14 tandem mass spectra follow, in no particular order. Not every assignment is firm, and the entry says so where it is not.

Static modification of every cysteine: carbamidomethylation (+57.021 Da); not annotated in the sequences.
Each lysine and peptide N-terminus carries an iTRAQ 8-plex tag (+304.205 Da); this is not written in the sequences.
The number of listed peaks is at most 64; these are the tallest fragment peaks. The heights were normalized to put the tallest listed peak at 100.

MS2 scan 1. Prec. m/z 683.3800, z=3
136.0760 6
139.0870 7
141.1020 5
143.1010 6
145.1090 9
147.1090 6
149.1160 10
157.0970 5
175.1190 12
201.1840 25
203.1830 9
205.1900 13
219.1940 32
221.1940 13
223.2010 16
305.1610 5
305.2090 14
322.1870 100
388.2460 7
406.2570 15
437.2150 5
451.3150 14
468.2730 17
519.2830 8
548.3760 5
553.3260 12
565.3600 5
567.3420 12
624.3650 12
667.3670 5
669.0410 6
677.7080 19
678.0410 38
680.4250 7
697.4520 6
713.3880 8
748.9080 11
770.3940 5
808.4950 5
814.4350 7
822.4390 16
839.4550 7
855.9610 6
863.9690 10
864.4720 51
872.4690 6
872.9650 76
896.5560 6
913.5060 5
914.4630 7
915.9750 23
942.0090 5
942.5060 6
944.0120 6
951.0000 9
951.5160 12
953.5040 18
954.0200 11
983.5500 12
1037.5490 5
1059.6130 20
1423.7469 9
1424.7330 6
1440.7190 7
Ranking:
1) YVLQNSPGLGDM[+15.9949]K picked at isotope +2 (prob. 80%)
Interpreted peaks:
mz,ion
468.2730,b1
305.2090,intact tag
451.3150,y1
567.3420,b2
713.3880,y3
519.2830,y7++
680.4250,b3
136.0760,immonium Y
770.3940,y4
808.4950,b4
1037.5490,y7

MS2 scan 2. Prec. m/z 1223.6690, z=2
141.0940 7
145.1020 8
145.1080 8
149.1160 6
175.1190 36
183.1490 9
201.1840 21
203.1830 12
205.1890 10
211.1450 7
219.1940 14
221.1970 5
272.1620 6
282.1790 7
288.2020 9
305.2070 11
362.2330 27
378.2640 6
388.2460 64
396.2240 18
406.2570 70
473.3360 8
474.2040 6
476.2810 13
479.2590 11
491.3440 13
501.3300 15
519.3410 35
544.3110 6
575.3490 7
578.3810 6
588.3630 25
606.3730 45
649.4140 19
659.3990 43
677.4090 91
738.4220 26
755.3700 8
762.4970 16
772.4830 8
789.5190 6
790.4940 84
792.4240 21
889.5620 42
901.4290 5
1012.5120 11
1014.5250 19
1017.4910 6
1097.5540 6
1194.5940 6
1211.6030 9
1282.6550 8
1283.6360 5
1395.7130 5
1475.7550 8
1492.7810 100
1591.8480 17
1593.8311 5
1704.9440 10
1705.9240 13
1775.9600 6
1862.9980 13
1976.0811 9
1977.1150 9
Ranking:
1) TISALVPLANM[+15.9949]FQ[+0.9840]YVSTLR picked at isotope +1 (prob. 75%)
2) TISALVPLAN[+0.9840]M[+15.9949]FQYVSTLR picked at isotope +1 (prob. 5%)
3) TISALVPLANM[+15.9949]FQYVSTLR picked at isotope +2 (prob. 5%)
Interpreted peaks under the best match:
mz,ion
1492.7810,y13-CH4SO
677.4090,b4
790.4940,b5
406.2570,b1
606.3730,b3
659.3990,b4-H2O
889.5620,b6
175.1190,y1
519.3410,b2
588.3630,b3-H2O
1014.5250,y8
649.4140,a4
396.2240,internal PLAN
1591.8480,y14-CH4SO
762.4970,a5
501.3300,b2-H2O
491.3440,a2
476.2810,y4
1862.9980,y17-CH4SO
183.1490,internal PL-CO
288.2020,y2
1211.6030,y10-CH4SO
1976.0811,y18-CH4SO
772.4830,b5-H2O
211.1450,internal PL
282.1790,internal PLA
575.3490,y5
578.3810,a3
378.2640,a1
1775.9600,y16-CH4SO
272.1620,internal ISA
1097.5540,y9-CH4SO
1395.7130,y12-CH4SO

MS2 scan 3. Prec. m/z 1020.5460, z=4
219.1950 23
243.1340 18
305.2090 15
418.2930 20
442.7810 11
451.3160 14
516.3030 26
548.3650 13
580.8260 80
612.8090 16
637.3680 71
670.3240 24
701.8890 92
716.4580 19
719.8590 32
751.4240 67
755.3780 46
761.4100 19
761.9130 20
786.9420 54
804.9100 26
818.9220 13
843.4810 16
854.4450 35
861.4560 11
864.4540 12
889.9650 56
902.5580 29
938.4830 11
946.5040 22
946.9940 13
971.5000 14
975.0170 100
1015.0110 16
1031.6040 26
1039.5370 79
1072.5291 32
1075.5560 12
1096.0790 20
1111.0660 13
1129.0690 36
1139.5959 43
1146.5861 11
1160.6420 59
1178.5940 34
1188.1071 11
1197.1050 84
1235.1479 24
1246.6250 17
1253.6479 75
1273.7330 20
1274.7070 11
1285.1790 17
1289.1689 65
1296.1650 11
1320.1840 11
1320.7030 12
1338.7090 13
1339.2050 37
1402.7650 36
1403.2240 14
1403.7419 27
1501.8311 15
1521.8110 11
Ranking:
1) LGLQSVEELEVAIDSLEGIAADGGELDKENLSR picked at isotope +1 (prob. 99%)
Interpreted peaks:
mz,ion
975.0170,y16++
1197.1050,y20++
1039.5370,y17++
1253.6479,y21++
1289.1689,y22++
1160.6420,b8
889.9650,y14++
1139.5959,y19++
1339.2050,y23++ 13C
1402.7650,b10
854.4450,y13++
902.5580,b6
1031.6040,b7
946.5040,y15++
1096.0790,y18++
418.2930,b1
761.9130,y11++ 13C
1273.7330,b9
761.4100,y11++
716.4580,b4
243.1340,internal EL
1501.8311,b11
1403.2240,y24++
1338.7090,y23++
818.9220,y12++
1521.8110,y11
1188.1071,y20-H2O++

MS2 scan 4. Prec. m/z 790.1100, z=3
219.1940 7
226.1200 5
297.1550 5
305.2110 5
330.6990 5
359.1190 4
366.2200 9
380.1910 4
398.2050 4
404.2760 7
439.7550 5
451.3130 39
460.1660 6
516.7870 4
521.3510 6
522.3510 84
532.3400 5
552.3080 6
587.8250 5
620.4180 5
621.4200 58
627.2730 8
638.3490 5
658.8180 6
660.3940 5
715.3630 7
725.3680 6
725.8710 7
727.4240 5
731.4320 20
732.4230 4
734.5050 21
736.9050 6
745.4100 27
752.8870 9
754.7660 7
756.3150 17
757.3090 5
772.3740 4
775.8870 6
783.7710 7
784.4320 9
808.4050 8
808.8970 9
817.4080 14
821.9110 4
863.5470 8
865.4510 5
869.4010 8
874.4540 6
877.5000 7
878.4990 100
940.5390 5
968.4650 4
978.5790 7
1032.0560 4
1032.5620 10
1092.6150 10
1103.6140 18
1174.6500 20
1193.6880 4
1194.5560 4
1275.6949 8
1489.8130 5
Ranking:
1) VQQAFPGAATNDQ[+0.9840]LVAK picked at isotope +1 (prob. 90%)
Interpreted peaks:
mz,ion
878.4990,b5
522.3510,y2
621.4200,y3
451.3130,y1
745.4100,y12++
734.5050,y4
731.4320,b4
1174.6500,b9
1103.6140,b8
1092.6150,y7
1032.5620,b7
863.5470,y5
1275.6949,b10
404.2760,b1
783.7710,precursor-H2O+++
978.5790,y6
460.1660,internal TNDQ[+0.9840]
736.9050,y12-NH3++
1489.8130,y12
660.3940,b3
297.1550,internal PGAA
226.1200,internal PGA
305.2110,intact tag
532.3400,b2
359.1190,internal NDQ[+0.9840]
398.2050,internal PGAAT

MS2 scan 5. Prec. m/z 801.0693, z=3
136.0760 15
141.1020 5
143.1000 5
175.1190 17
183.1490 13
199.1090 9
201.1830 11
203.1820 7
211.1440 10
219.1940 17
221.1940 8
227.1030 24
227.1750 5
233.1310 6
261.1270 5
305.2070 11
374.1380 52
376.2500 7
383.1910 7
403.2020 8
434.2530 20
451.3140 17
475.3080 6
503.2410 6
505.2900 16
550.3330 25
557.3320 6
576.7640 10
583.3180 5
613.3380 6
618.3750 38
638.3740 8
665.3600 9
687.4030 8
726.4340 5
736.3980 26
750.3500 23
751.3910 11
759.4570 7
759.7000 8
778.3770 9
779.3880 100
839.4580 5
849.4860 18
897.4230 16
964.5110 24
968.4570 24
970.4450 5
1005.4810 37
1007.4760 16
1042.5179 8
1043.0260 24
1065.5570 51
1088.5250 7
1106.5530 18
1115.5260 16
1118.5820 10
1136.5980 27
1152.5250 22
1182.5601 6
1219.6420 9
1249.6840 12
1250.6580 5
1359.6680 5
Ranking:
1) EALCPEM[+15.9949]LATDLADYLVR picked at isotope +1 (prob. 95%)
Interpreted peaks:
mz,ion
374.1380,internal PEM[+15.9949]
1065.5570,y9
618.3750,b3
1136.5980,y10
736.3980,y6
550.3330,y4
964.5110,y8
434.2530,b1
849.4860,y7
175.1190,y1
505.2900,b2
136.0760,immonium Y
1249.6840,y11
1118.5820,y10-H2O
665.3600,y5

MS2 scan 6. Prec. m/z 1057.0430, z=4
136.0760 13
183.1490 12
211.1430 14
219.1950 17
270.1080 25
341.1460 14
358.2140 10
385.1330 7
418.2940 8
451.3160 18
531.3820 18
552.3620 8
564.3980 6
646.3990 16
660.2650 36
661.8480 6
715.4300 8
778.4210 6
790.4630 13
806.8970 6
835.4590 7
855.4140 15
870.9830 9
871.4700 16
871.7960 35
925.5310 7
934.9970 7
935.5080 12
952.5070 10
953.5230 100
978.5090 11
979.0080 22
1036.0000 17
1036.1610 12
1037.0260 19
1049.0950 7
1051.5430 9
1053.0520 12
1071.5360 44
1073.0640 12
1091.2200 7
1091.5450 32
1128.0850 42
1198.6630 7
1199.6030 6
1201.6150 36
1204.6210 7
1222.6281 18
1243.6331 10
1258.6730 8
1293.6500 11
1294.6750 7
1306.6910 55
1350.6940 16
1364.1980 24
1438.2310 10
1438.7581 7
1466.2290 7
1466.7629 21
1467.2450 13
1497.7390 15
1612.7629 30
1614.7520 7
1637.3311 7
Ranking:
1) LLDGSYPGDAGFDPLFLADSQ[+0.9840]ALLEDYRDAEIK picked at isotope +1 (prob. 90%)
Interpreted peaks:
mz,ion
953.5230,b6
1306.6910,y20++
1071.5360,y16++
1128.0850,y17++
1201.6150,y18++
1091.5450,y27+++ 13C
1612.7629,b13
270.1080,internal PGD
1364.1980,y21++
979.0080,y14++ 13C
451.3160,y1
1222.6281,b9
531.3820,b2
646.3990,b3
871.4700,y20+++
1350.6940,b11
1497.7390,b12
341.1460,internal PGDA
211.1430,internal PL
136.0760,immonium Y
790.4630,b5
935.5080,b6-H2O
183.1490,internal PL-CO
978.5090,y14++
1293.6500,b10
418.2940,b1
1204.6210,b9-H2O
1091.2200,y27+++
934.9970,y13++
1198.6630,y7
925.5310,a6
1466.2290,y23++
564.3980,y2
778.4210,y10++

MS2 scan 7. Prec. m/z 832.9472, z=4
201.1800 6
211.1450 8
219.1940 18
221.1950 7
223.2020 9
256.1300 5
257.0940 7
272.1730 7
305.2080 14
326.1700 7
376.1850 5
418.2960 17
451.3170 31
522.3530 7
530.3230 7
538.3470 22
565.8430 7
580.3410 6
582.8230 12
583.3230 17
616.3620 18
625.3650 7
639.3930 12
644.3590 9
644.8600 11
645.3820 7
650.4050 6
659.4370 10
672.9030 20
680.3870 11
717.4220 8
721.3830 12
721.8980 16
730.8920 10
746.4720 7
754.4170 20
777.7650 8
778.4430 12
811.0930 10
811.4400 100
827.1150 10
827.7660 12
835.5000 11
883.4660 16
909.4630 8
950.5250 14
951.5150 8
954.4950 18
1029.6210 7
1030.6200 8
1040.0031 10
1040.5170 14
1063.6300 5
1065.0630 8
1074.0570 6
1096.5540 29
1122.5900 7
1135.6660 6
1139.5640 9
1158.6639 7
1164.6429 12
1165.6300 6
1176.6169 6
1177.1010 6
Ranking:
1) LQISSPVEEATLSEIFDPLAEDTSK picked at isotope +1 (prob. 99%)
Interpreted peaks:
mz,ion
451.3170,y1
538.3470,y2
754.4170,y4
954.4950,y6
418.2960,b1
583.3230,y8++ 13C
883.4660,y5
582.8230,y8++
1164.6429,y8
639.3930,y3
659.4370,b3
1030.6200,b7 13C
1029.6210,b7
746.4720,b4
1158.6639,b8
326.1700,internal PVE
376.1850,internal IFD

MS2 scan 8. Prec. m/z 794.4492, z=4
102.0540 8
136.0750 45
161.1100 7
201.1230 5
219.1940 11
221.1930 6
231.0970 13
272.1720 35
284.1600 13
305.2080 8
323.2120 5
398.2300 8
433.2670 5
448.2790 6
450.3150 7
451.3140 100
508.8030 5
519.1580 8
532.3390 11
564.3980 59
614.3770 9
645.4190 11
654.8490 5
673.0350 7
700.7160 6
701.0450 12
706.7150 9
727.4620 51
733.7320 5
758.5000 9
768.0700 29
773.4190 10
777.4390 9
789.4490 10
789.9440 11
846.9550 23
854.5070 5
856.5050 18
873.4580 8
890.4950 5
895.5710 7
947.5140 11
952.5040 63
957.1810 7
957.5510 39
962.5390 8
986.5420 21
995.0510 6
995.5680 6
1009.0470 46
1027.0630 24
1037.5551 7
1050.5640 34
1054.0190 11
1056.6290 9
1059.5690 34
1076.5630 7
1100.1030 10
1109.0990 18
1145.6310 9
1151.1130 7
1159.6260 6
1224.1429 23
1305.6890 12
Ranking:
1) QVLLEQ[+0.9840]EYIRDPNITVTEYIK picked at isotope +1 (prob. 90%)
Interpreted peaks:
mz,ion
451.3140,y1
952.5040,b13++
564.3980,y2
727.4620,y3
1009.0470,b14++
136.0750,immonium Y
957.5510,y5
1050.5640,b15-H2O++
1059.5690,b15++
1224.1429,b18++
846.9550,b11++
1109.0990,b16++
856.5050,y4
231.0970,internal TE
1305.6890,b19++
789.9440,precursor-NH3++++
645.4190,b3
532.3390,b2
789.4490,b10++
1100.1030,b16-H2O++
1056.6290,y6
1145.6310,b7
758.5000,b4
102.0540,immonium E
1151.1130,b17-NH3++
1159.6260,b17++
201.1230,internal TV
433.2670,b1

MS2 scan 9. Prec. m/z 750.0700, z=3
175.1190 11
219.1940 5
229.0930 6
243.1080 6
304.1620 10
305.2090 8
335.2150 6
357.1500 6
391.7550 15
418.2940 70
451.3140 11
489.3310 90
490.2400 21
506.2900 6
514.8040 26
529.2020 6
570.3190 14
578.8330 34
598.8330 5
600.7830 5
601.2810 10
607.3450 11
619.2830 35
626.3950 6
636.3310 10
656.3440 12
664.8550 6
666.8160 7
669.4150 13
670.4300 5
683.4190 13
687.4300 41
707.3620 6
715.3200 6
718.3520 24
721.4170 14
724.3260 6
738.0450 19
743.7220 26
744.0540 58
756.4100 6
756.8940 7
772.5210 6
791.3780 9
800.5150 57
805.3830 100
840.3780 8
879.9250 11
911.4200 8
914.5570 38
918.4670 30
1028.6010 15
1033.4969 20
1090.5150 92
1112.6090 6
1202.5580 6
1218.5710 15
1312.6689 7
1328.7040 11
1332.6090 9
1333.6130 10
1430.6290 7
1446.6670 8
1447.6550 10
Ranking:
1) IAPTINNQGDISVEWER picked at isotope +2 (prob. 99%)
Interpreted peaks:
mz,ion
805.3830,y6
1090.5150,y9
489.3310,b2
418.2940,b1
744.0540,precursor-NH3+++ 13C
800.5150,b5
687.4300,b4
914.5570,b6
619.2830,y4
918.4670,y7
743.7220,precursor-NH3+++
718.3520,y5
490.2400,y3
1033.4969,y8
1218.5710,y10
1028.6010,b7
669.4150,b4-H2O
1328.7040,b10
175.1190,y1
304.1620,y2
1333.6130,y11 13C
601.2810,y4-H2O
1332.6090,y11
1446.6670,y12
666.8160,y11++
229.0930,internal NN
243.1080,internal NQ
772.5210,a5
357.1500,internal NNQ
715.3200,y12-NH3++
600.7830,y10-H2O++

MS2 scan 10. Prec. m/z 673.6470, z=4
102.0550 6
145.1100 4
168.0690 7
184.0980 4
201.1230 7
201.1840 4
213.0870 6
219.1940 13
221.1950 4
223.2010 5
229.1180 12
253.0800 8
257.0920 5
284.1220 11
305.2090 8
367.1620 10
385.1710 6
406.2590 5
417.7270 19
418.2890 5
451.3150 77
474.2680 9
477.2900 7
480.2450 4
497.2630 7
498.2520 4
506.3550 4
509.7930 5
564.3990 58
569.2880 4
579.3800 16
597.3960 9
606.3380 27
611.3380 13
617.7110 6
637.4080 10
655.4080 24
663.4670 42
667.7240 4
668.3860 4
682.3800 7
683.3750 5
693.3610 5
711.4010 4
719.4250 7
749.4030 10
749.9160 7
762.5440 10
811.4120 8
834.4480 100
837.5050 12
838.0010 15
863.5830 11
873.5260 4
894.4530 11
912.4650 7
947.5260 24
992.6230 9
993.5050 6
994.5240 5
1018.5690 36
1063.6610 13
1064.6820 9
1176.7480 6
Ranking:
1) TAELDIAPN[+0.9840]ATLLAETVVLK (prob. 60%)
2) TAELDIAPNATLLAETVVLK picked at isotope +1 (prob. 30%)
Interpreted peaks under the best match:
mz,ion
834.4480,b5
451.3150,y1
564.3990,y2
663.4670,y3
1018.5690,b7
606.3380,b3
947.5260,b6
838.0010,y13++ 13C
611.3380,internal PN[+0.9840]ATLL
1063.6610,y7
837.5050,y13++
229.1180,internal LD
284.1220,internal APN[+0.9840]
863.5830,y5
762.5440,y4
992.6230,y6
305.2090,intact tag
719.4250,b4
477.2900,b2
201.1230,internal TV
1176.7480,y8
385.1710,internal PN[+0.9840]AT
213.0870,internal PN[+0.9840]
102.0550,immonium E
406.2590,b1
498.2520,internal PN[+0.9840]ATL

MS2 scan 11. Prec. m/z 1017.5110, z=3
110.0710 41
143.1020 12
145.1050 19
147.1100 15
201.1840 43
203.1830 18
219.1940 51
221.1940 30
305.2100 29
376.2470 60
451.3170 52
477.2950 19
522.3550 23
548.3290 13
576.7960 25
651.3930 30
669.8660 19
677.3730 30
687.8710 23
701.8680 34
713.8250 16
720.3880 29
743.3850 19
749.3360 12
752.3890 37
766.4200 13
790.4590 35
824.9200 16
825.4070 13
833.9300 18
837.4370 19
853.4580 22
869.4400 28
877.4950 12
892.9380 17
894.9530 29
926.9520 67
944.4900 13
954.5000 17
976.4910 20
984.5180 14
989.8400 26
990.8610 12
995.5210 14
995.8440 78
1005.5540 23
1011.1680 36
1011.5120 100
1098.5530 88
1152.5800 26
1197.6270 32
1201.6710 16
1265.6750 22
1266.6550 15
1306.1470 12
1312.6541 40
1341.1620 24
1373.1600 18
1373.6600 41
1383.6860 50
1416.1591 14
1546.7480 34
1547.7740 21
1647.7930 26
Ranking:
1) ATAEISQM[+15.9949]LHTYADVSGTSDEAK picked at isotope +1 (prob. 99%)
Interpreted peaks:
mz,ion
1011.5120,y7
1098.5530,y8
995.8440,precursor-CH4SO+++
926.9520,b14++
376.2470,b1
451.3170,y1
1383.6860,y11
110.0710,immonium H
1312.6541,y10
752.3890,b11++
1011.1680,precursor-H2O+++
790.4590,b5
701.8680,b10++
1546.7480,y12
1197.6270,y9
677.3730,b4
651.3930,y3
305.2100,intact tag
869.4400,b13++
1152.5800,b8
1647.7930,y13
522.3550,y2
1005.5540,b7
1265.6750,b9
853.4580,y5
976.4910,b15++
743.3850,b11-H2O++
477.2950,b2
833.9300,b12++
892.9380,y14++
954.5000,y6
824.9200,b12-H2O++
1201.6710,b9-CH4SO
766.4200,y4
548.3290,b3
825.4070,b12-NH3++
877.4950,b6

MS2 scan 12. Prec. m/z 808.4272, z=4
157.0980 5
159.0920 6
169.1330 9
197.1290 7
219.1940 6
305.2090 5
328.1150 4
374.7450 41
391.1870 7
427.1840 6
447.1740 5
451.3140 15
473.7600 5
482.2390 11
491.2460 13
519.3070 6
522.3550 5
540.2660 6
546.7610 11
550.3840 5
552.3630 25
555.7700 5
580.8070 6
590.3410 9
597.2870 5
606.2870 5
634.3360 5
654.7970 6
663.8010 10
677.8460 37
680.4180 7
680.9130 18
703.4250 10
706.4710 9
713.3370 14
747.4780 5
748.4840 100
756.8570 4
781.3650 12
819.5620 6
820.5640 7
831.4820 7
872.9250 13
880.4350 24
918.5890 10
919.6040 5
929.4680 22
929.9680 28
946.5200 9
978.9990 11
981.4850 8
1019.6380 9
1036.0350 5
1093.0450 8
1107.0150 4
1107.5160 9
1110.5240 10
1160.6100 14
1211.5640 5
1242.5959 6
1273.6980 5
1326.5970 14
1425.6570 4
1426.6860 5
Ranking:
1) GIDIQDVDLVIQFDPPRDVDTYVHR picked at isotope +1 (prob. 90%)
Interpreted peaks:
mz,ion
677.8460,y11++
929.9680,y15++ 13C
929.4680,y15++
1160.6100,b8
872.9250,y14++
978.9990,y16++
703.4250,b4
590.3410,b3
946.5200,b6
1093.0450,y18++
831.4820,b5
1273.6980,b9

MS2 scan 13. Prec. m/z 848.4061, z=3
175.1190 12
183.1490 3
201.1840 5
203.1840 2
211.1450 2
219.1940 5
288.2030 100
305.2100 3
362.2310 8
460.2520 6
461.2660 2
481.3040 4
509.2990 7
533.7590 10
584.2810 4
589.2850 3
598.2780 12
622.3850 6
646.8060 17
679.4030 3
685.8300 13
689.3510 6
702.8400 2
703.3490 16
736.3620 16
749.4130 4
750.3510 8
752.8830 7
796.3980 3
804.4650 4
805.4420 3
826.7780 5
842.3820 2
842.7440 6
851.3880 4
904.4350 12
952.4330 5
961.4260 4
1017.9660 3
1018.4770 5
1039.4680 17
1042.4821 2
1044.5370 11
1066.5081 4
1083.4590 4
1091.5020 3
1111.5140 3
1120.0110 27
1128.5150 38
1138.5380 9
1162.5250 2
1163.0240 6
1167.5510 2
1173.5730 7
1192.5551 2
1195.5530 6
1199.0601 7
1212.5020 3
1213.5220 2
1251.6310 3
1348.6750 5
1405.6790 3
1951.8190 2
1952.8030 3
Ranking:
1) GFLGYSDEPLVSTDFEGDLR and a sodium ion in place of a proton (+21.982 Da), position not fixed by the fragments (prob. 90%)
Interpreted peaks:
mz,ion
288.2030,y2
1039.4680,y9
736.3620,y6
175.1190,y1
1138.5380,y10
362.2310,b1
509.2990,b2
1195.5530,b8
842.7440,precursor-NH3+++
460.2520,y4
622.3850,b3
952.4330,y8
1348.6750,y12
851.3880,y7
481.3040,a2
961.4260,y17++
1066.5081,b7
1017.9660,y18++
1091.5020,y19++
183.1490,internal PL-CO
679.4030,b4
305.2100,intact tag
1251.6310,y11
1405.6790,b10
211.1450,internal PL
1167.5510,a8
842.3820,y15-H2O++

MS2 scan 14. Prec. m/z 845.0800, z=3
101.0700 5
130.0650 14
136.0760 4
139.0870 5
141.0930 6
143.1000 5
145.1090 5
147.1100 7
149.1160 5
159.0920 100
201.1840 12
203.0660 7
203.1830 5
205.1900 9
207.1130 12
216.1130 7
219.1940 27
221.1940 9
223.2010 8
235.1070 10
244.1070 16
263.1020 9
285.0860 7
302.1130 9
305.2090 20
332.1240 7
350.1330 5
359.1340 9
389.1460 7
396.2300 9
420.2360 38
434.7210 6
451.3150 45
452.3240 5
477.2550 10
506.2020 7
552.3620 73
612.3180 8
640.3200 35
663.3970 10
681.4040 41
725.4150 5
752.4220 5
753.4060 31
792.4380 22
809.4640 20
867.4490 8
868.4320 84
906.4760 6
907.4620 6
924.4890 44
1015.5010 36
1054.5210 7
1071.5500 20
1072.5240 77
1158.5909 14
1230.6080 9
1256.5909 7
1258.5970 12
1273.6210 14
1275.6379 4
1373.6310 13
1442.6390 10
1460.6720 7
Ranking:
1) N[+0.9840]GYIDFGWDSFDQETK picked at isotope +2 (prob. 90%)
Interpreted peaks:
mz,ion
159.0920,immonium W
868.4320,b5
1072.5240,b7
552.3620,y2
451.3150,y1
924.4890,y5
681.4040,y3
420.2360,b1
1015.5010,b6
640.3200,b3
753.4060,b4
792.4380,y4-NH3
809.4640,y4
1071.5500,y6
305.2090,intact tag
244.1070,internal GW
1158.5909,y7
1273.6210,y8
1373.6310,b9
1258.5970,b8
207.1130,internal SF-CO
663.3970,y3-H2O
235.1070,internal SF
477.2550,b2
1442.6390,b10-H2O
263.1020,internal DF
359.1340,internal GWD
396.2300,y4-H2O++
302.1130,internal WD
1230.6080,a8
612.3180,a3
216.1130,internal GW-CO
389.1460,internal WDS
506.2020,internal DFGW
1460.6720,b10
332.1240,internal DSF-H2O
1054.5210,b7-H2O
1256.5909,y8-NH3
203.0660,internal DS
907.4620,y5-NH3
906.4760,y5-H2O
725.4150,a4
350.1330,internal DSF
101.0700,immonium Q
136.0760,immonium Y

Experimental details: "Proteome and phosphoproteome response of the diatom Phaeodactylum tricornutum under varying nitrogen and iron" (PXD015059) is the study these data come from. The sample was taken from Phaeodactylum tricornutum. Cleavage enzyme: trypsin. The mass spectrometer was LTQ Orbitrap Velos.